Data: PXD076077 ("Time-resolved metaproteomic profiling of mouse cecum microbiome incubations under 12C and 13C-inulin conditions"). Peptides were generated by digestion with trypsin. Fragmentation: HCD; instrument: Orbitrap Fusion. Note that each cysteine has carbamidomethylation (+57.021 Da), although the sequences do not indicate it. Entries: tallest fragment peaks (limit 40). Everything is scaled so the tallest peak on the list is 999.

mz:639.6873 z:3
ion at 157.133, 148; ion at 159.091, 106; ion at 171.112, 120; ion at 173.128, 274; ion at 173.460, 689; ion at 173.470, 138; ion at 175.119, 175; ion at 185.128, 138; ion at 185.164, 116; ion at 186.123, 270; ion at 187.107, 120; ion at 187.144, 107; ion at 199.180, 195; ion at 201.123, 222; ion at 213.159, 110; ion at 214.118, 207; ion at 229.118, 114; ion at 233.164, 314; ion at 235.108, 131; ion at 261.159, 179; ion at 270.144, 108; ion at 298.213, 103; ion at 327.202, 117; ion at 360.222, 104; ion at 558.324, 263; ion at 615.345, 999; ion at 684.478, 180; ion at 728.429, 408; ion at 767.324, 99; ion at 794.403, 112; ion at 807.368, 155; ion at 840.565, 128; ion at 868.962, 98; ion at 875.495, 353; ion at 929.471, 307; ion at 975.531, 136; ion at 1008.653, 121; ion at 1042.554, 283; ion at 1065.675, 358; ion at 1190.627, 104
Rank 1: DPSKPIGSFLFLGPTGVGK
Est. probability: 0.90
Mods: none; Matched intensity: 39%; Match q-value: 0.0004
Identified fragments: y4 360.222, y6 558.324, y7 615.345, y8 728.429, y9 875.495, b9 929.471, b10 1042.554, y2-H2O 186.123, y2-NH3 187.107, int(GVG) 214.118